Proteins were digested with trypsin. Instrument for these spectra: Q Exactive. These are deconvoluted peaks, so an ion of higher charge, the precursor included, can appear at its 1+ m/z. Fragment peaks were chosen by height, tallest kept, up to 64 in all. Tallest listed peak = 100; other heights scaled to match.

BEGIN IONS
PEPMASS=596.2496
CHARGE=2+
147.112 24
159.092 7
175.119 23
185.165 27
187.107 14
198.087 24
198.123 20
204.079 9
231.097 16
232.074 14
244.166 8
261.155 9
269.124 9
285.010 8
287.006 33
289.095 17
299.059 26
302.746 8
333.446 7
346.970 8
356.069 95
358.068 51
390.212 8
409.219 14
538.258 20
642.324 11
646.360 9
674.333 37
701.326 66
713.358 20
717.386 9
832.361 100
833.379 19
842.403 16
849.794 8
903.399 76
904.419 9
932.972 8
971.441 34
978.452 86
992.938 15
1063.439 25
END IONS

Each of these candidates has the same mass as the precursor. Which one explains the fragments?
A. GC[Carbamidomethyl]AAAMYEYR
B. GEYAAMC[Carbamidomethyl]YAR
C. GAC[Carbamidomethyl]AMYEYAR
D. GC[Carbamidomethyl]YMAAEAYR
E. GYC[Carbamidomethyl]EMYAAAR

C - GAC[Carbamidomethyl]AMYEYAR.

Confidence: secure
Fragment assignments: {"y1": 175.119, "b3": 289.095, "y3": 409.219, "y4": 538.258, "y5": 701.326, "y6": 832.361, "y7": 903.399, "y8": 1063.439}